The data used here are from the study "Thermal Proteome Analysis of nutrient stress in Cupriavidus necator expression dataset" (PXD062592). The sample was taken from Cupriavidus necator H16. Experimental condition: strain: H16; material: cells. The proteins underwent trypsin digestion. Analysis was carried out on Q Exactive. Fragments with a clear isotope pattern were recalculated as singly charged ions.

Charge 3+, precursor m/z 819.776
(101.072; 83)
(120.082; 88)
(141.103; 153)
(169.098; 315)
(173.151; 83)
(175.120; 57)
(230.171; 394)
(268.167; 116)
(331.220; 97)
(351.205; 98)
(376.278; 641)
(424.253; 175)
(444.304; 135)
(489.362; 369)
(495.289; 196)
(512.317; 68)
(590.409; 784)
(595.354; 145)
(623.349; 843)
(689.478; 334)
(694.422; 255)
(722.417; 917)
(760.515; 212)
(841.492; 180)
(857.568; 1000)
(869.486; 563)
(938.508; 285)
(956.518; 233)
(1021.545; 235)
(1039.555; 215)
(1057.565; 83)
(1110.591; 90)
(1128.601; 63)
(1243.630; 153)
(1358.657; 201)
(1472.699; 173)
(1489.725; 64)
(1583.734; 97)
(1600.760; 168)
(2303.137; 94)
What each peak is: 101.072 Imm-Q | 120.082 Imm-F | 141.103 internal PA-CO | 169.098 internal PA | 230.171 intact tag | 268.167 internal PAV | 376.278 y1 | 424.253 b1 | 489.362 y2 | 495.289 b2 | 590.409 y3 | 595.354 a3 | 623.349 b3 | 689.478 y4 | 694.422 a4 | 722.417 b4 | 760.515 y5 | 841.492 a5 | 857.568 y6 | 869.486 b5 | 938.508 b6-H2O | 956.518 b6 | 1039.555 b7-H2O | 1057.565 b7 | 1110.591 b8-H2O | 1128.601 b8 | 1243.630 b9 | 1358.657 b10 | 1472.699 b11 | 1583.734 b12-NH3 | 1600.760 b12
Match: [+229.1629]-H[+57.0215]AQVFSTADDNQPAVTIK[+229.1629]
Reliability: good
Mods: a TMT 6/10/11-plex tag on the N-terminus, carbamidomethylation on H1 and a TMT 6/10/11-plex tag on K18 | Molecular formula: C102[13C]8H175N27[15N]2O34 | Matched intensity: 91% | Observed mass: 2456.306 Da | Order not shown by the fragments: none